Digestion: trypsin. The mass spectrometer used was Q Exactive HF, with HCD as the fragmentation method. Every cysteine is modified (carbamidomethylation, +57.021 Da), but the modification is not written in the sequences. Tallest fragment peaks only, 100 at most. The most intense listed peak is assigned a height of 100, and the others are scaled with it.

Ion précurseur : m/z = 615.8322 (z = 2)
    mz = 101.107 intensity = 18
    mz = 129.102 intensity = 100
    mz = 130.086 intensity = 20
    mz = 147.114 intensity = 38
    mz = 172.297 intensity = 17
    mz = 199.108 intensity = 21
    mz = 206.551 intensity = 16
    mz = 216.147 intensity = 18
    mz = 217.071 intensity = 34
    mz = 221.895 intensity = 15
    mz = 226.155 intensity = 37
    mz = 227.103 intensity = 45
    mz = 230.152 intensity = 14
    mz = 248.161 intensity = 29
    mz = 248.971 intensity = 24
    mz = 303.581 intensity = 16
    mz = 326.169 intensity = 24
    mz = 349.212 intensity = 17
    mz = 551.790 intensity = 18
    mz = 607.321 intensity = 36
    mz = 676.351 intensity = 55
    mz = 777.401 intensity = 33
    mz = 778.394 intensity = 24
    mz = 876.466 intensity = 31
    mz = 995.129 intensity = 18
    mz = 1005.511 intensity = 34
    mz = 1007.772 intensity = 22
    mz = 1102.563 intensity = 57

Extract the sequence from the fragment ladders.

The neutral mass of the precursor (m/z 615.8322, 2+) is 1229.650 Da.

y series, read from the C-terminus, beginning at water plus a proton (19.018):
y1 147.114: +128.096 = K
y2 248.161: +101.047 = T
y3 349.212: +101.051 = T
y(n) 676.351: +327.139 = an unread stretch
y(n) 777.401: +101.050 = T
y(n) 876.466: +99.065 = V
y(n) 1005.511: +129.045 = E
y(n) 1102.563: +97.052 = P
Taking the last y ion from MH+ leaves 128.09 = K

The steps fix KPEVT{327.139}TTK, where a mass stands for residues that they leave open.

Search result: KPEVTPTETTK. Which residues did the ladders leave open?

327.139 Da is PTE, whose residues add up to 327.143.
Peptide mass: 1229.650 Da (calculated).

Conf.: very high
Interpreted peaks: 101.11 a1, 129.10 y1-H2O, 130.09 y1-NH3, 147.11 y1, 199.11 internal TP, 226.16 b2, 227.10 internal PE, 230.15 y2-H2O, 248.16 y2, 326.17 internal PEV, 349.21 y3, 551.79 y10²⁺, 607.32 prec-NH3²⁺, 676.35 y6, 777.40 y7, 876.47 y8, 1005.51 y9, 1102.56 y10